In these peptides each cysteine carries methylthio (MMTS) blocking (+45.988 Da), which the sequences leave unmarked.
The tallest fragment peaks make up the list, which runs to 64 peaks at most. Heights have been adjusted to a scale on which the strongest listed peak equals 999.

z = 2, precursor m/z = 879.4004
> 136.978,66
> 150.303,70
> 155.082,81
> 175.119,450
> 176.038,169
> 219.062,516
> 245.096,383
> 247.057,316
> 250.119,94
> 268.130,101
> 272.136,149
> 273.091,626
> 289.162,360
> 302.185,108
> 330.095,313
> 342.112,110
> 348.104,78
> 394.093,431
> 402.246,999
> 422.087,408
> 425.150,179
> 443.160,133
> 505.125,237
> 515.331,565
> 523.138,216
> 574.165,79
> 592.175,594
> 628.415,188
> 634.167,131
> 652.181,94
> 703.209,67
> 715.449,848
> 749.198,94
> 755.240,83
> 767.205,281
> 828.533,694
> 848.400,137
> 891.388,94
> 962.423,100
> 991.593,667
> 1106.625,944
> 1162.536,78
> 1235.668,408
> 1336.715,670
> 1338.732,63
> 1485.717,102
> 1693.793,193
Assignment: (fo)-M(ox)PCTEDYLSLILNR
ID confidence: 80%
Next best: (fo)-MP(ox)CTEDYLSLILNR 10%
Protein's organism: Bos taurus
Assignments (best match): 175.12 [y1] | 289.16 [y2] | 402.25 [y3] | 515.33 [y4] | 628.42 [y5] | 715.45 [y6] | 828.53 [y7] | 991.59 [y8] | 1106.63 [y9] | 1235.67 [y10] | 1336.72 [y11] | 1485.72 [y12] | 176.04 [b1] | 273.09 [b2] | 422.09 [b3] | 523.14 [b4] | 652.18 [b5] | 767.21 [b6] | 272.14 [y2-NH3] | 505.13 [b4-H2O] | 634.17 [b5-H2O] | 703.21 [b6-CH4SO] | 749.20 [b6-H2O] | 245.10 [a2] | 394.09 [a3] | 219.06 [int PC-CO] | 247.06 [int PC] | 330.10 [int PCT-H2O] | 348.10 [int PCT] | 592.18 [int PCTED] | 755.24 [int PCTEDY]

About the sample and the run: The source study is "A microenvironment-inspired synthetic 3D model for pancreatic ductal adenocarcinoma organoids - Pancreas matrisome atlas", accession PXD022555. organism=Mus musculus. Atlas of the normal mouse pancreas matrisome, built to inform a synthetic 3D matrix for pancreatic ductal adenocarcinoma organoids. Extracellular matrix proteins from normal pancreata of 10 C57BL/6 mice were profiled by label-free LC-MS/MS. The sample: strain: C57BL/6; material: pancreas; health: normal; extract: extracellular matrix proteins. Digestion was done with trypsin. MS instrument: Q Exactive HF-X.